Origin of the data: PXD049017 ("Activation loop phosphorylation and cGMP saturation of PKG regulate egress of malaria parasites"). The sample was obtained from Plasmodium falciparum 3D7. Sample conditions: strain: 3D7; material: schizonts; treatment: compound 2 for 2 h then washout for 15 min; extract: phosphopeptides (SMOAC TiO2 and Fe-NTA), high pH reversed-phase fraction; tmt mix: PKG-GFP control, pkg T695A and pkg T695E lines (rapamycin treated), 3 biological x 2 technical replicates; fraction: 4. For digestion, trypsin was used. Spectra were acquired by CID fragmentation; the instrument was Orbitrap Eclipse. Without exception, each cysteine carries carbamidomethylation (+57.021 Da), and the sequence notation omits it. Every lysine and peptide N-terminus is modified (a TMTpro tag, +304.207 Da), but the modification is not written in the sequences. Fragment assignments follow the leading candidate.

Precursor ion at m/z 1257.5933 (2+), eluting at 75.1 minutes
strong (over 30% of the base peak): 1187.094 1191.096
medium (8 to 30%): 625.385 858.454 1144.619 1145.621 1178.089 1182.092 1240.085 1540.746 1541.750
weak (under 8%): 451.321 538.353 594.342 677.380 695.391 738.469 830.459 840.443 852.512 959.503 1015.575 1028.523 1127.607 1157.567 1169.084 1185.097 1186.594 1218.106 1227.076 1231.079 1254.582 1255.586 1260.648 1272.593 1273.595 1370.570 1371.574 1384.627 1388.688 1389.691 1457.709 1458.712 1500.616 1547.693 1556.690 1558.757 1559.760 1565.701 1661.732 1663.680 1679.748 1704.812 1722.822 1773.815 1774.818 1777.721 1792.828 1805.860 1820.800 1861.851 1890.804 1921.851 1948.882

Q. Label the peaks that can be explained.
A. {"y1+": 451.321, "y2+": 538.353, "y3+": 625.385, "y4+": 738.469, "y5+": 852.512, "y6+": 1015.575, "y7+": 1144.619, "y9+": 1388.688, "b3+": 594.342, "b4+": 695.391, "b5+": 858.454, "b6+": 959.503, "b9+": 1370.570, "y10-H3PO4+": 1457.709, "y11-H3PO4+": 1558.757, "b4-H2O+": 677.380, "b5-H2O+": 840.443, "b7-H3PO4+": 1028.523, "b8-H3PO4+": 1157.567, "b9-H3PO4+": 1272.593, "a5+": 830.459, "y7+ M+1": 1145.621, "b9-H3PO4+ M+1": 1273.595, "b9+ M+1": 1371.574, "y9+ M+1": 1389.691, "y10-H3PO4+ M+1": 1458.712}

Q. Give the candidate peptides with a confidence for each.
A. STTTYTS[+79.9663]EDEYNISSK
Reliability: 0.99

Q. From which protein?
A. Ribosome quality control complex subunit 2 (PF3D7_1202600, A0A144A0J9), residues 1586 to 1601.

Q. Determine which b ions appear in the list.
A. b3, b4, b5, b6 and b9.

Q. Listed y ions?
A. y1, y2, y3, y4, y5, y6, y7 and y9.